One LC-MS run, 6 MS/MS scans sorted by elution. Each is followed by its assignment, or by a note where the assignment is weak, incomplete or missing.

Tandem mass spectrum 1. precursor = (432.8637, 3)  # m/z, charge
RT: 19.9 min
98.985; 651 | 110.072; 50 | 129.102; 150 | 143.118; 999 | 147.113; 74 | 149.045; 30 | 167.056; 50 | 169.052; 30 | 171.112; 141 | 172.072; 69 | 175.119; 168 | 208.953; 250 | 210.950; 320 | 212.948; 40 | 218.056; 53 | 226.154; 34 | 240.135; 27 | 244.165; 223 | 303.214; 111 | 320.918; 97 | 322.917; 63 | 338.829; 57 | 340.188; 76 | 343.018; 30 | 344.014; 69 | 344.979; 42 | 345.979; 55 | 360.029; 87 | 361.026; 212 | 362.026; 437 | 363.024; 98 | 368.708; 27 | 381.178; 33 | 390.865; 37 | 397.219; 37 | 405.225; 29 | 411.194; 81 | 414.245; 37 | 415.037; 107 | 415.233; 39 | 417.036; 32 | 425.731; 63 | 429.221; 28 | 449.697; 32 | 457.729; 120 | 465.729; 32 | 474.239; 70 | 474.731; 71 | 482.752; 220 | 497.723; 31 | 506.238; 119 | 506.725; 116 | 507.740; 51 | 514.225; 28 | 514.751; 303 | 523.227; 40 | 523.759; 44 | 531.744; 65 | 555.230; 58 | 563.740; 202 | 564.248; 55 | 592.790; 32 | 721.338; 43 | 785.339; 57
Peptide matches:
  GINGGPSRM[Oxidation]S[Phospho]PK - very likely, 85%
  GINGGPS[Phospho]RM[Oxidation]SPK - long shot, 10%
Too few site-determining ions to place the modification firmly.
Elemental formula: C49H86N17O20PS
Source protein: Ataxin-2-like protein (Atxn2l, Q7TQH0)
Ions assigned for the leading candidate:
m/z 147.113: y1 +K
m/z 244.165: y2 +P
m/z 449.697: y7^2
m/z 563.740: y10^2 +NGG
m/z 171.112: b2 +GI
m/z 129.102: y1-H2O
m/z 226.154: y2-H2O
m/z 429.221: y8-H3PO4^2
m/z 457.729: y9-H3PO4^2
m/z 514.751: y10-H3PO4^2
m/z 531.744: y10-CH4SO^2
m/z 555.230: y10-NH3^2
m/z 143.118: a2

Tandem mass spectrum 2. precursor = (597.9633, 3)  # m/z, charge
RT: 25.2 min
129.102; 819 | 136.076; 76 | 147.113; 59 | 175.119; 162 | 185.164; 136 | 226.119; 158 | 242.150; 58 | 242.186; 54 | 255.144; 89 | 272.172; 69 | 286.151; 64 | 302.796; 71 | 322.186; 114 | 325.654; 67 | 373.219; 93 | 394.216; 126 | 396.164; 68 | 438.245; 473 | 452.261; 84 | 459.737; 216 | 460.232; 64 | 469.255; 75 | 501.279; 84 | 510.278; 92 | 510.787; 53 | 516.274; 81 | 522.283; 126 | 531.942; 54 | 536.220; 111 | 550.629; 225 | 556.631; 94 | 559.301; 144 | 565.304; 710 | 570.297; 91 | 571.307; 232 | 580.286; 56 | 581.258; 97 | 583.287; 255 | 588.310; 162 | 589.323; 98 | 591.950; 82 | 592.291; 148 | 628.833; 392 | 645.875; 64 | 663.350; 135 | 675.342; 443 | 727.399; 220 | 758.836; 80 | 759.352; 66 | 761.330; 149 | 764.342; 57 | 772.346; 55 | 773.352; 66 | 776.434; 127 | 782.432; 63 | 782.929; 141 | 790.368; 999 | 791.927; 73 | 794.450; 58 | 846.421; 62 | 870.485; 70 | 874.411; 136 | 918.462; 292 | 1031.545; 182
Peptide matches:
  TPRT[Phospho]PQLKDSSQTPR - likely, 70%
  T[Phospho]PRTPQLKDSSQTPR - long shot, 30%
Too few site-determining ions to place the modification firmly.
Source protein: La-related protein 1 (Larp1, Q6ZQ58)
Ions assigned for the leading candidate:
m/z 175.119: y1 +R
m/z 272.172: y2 +P
m/z 373.219: y3 +T
m/z 501.279: y4 +Q
m/z 588.310: y5 +S
m/z 675.342: y6 +S
m/z 790.368: y7 +D
m/z 918.462: y8 +K
m/z 459.737: y8^2
m/z 1031.545: y9 +L
m/z 516.274: y9^2
m/z 628.833: y11^2 +PQ
m/z 536.220: b4
m/z 761.330: b6 +PQ
m/z 874.411: b7 +L
m/z 255.144: y2-NH3
m/z 570.297: y5-H2O
m/z 571.307: y10-H2O^2
m/z 438.245: b4-H3PO4
m/z 663.350: b6-H3PO4
m/z 776.434: b7-H3PO4
m/z 510.278: b9-H3PO4^2
m/z 846.421: a7
m/z 565.304: parent-H3PO4^3
m/z 592.291: parent-NH3^3
m/z 226.119: PQ internal
m/z 242.150: QL internal
m/z 242.186: LK internal

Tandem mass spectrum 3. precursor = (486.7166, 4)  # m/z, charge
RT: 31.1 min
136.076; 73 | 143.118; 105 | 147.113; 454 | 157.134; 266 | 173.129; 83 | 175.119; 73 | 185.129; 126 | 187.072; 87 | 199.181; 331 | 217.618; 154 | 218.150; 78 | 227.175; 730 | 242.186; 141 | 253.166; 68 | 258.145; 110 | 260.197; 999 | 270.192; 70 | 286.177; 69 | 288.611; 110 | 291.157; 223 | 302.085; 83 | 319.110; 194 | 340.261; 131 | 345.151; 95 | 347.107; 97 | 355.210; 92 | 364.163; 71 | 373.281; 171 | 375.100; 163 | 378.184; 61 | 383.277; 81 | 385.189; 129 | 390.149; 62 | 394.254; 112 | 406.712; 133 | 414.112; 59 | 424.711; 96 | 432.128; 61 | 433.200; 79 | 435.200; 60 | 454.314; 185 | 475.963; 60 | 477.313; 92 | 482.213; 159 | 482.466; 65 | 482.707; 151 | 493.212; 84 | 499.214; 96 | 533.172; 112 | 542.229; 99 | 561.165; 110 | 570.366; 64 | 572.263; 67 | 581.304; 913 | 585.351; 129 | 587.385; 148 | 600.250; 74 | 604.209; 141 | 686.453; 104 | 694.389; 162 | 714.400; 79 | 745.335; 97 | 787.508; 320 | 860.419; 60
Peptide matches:
  LRIAMENDDGRTEEEK with a calcium ion in place of two protons (+37.947 Da); the site is not settled - very likely, 90%
Source protein: Ataxin-2-like protein (Atxn2l, Q7TQH0)
Ions assigned:
m/z 147.113: y1 +K
m/z 424.711: y7^2
m/z 482.213: y8^2 +D
m/z 270.192: b2 +LR
m/z 383.277: b3 +I
m/z 454.314: b4 +A
m/z 585.351: b5 +M
m/z 714.400: b6 +E
m/z 258.145: y2-H2O
m/z 253.166: b2-NH3
m/z 482.466: parent-NH3^4

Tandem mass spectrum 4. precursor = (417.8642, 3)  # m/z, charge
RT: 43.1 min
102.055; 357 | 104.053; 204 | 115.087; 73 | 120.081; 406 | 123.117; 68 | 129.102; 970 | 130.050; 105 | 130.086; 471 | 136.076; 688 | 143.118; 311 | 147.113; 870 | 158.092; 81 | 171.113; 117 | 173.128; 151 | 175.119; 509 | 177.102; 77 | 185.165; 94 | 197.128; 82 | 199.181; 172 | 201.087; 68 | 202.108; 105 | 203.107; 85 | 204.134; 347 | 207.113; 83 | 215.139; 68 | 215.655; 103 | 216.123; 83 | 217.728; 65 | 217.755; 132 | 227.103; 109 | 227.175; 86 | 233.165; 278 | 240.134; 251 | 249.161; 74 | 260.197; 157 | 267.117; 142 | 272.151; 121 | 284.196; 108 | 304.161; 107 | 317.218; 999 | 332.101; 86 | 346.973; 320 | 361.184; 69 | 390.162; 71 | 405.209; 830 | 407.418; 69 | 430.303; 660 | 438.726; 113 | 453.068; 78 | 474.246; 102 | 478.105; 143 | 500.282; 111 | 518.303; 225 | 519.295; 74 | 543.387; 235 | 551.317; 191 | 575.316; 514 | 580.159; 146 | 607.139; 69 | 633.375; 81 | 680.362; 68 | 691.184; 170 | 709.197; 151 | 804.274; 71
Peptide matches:
  EKPDGELLGIK + an iron(III) ion in place of three protons (+52.911 Da) (site open) - very likely, 90%
Source protein: Treacle protein (Tcof1, O08784)
Ions assigned:
m/z 147.113: y1 +K
m/z 260.197: y2 +I
m/z 317.218: y3 +G
m/z 430.303: y4 +L
m/z 215.655: y4^2
m/z 543.387: y5 +L
m/z 580.159: b5
m/z 709.197: b6 +E
m/z 129.102: y1-H2O
m/z 130.086: y1-NH3
m/z 240.134: b2-H2O
m/z 691.184: b6-H2O
m/z 804.274: b7-H2O
m/z 102.055: a1
m/z 284.196: LLG internal

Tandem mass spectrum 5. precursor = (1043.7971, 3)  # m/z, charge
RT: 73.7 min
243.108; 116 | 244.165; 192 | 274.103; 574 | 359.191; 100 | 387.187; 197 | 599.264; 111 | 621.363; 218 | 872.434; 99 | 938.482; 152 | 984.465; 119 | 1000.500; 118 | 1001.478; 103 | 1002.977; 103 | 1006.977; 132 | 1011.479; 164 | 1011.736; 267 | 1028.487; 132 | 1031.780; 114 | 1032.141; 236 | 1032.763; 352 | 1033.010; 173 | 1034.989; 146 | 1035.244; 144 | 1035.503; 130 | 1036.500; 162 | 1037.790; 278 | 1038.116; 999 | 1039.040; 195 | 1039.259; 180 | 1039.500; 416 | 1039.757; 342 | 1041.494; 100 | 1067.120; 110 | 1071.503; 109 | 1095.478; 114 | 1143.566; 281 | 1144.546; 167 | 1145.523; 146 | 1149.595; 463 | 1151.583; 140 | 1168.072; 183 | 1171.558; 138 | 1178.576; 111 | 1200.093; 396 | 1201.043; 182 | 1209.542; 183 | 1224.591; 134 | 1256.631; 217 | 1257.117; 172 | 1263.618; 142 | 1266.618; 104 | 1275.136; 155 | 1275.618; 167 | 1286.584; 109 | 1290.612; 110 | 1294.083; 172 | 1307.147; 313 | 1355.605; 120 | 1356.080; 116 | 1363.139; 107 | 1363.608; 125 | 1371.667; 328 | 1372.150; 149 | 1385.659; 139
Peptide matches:
  QGGQGDGIQVNSQFQQEFPSLQAAGDQEK, carrying a calcium ion in place of two protons (+37.947 Da) at an undetermined site - long shot, 30%
Ions assigned:
m/z 1143.566: y11
m/z 1290.612: y12 +F
m/z 1095.478: y19^2
m/z 1294.083: y23^2
m/z 243.108: b3 +QGG
m/z 387.187: y3-NH3
m/z 1028.487: y10-H2O
m/z 1036.500: b11-H2O
m/z 1037.790: parent-H2O^3
m/z 1038.116: parent-NH3^3

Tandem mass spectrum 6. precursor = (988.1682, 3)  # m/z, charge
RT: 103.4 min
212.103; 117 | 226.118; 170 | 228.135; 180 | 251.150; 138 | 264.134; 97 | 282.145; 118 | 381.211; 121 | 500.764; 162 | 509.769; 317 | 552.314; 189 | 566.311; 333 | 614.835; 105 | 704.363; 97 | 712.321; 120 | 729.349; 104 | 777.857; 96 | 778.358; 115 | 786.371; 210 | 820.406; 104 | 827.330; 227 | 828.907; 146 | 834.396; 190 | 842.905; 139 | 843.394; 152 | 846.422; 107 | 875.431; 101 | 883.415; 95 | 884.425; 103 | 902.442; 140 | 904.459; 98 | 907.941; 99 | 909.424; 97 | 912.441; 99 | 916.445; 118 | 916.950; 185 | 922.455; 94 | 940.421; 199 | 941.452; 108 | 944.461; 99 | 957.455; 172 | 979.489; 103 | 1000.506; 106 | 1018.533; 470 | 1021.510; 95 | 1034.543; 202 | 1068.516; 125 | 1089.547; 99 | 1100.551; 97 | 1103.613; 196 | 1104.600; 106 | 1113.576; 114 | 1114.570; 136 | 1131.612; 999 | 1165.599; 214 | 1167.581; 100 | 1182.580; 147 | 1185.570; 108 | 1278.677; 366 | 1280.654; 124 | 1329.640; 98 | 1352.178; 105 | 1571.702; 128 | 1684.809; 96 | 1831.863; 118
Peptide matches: unidentified

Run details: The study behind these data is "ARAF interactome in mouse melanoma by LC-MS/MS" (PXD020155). Origin (species): Mus musculus. Sample conditions: strain: NRAS-mutated mouse melanoma cells; material: cultured melanoma cells; medium: HAM F-12 with 10% fetal bovine serum; extract: anti-ARAF immunoprecipitation, on-bead tryptic digest. Protease used: trypsin. For these measurements the instrument was Q Exactive HF-X and fragmentation was done by HCD.